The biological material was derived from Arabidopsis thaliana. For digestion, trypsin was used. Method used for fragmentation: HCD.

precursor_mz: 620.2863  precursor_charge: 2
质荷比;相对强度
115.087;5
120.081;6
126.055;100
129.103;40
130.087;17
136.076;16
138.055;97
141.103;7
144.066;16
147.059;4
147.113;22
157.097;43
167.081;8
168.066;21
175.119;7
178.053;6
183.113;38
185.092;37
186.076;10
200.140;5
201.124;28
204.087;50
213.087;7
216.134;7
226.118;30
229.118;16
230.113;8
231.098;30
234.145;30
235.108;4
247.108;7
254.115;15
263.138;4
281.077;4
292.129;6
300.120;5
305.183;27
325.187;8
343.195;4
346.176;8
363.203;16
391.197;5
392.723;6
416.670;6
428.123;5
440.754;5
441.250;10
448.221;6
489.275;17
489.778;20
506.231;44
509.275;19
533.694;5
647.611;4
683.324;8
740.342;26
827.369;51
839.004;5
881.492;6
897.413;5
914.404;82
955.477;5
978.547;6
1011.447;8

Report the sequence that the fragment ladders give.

The precursor is at m/z 620.2863, its charge is 2+, and its neutral mass is 1238.558 Da.

y series (read from the C-terminus; start 19.018, water plus a proton):
y1 147.113: +128.095 = K
y2 234.145: +87.032 = S
y3 305.183: +71.038 = A
y5 509.275: +204.092 = a gap that could be F + G
y 683.324: +174.049 = a mass that would fit S + S
y 740.342: +57.018 = G
y 827.369: +87.027 = S
y 914.404: +87.035 = S
y 1011.447: +97.043 = P
From the final y ion to the whole peptide (MH+): 228.12 = a gap that could be D + L/I, or E + V

So far the sequence reads [gap 228.12]PSSG[gap 174.049][gap 204.092]ASK, with masses in place of the unread parts.

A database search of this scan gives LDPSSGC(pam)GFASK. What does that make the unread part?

228.12 Da is LD, whose residues add up to 228.111.
174.049 Da is C(pam), whose residues add up to 174.046.
204.092 Da is GF, whose residues add up to 204.090.
Whole peptide: calculated 1238.560 Da, measured 1238.558.

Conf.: 90%
Peak assignments:
147.113: y1
234.145: y2
305.183: y3
509.275: y5
683.324: y6
740.342: y7
827.369: y8
914.404: y9
1011.447: y10
506.231: y10++
229.118: b2
129.103: y1-H2O
130.087: y1-NH3
216.134: y2-H2O
201.124: a2
300.120: int(DPS)
120.081: imm(F)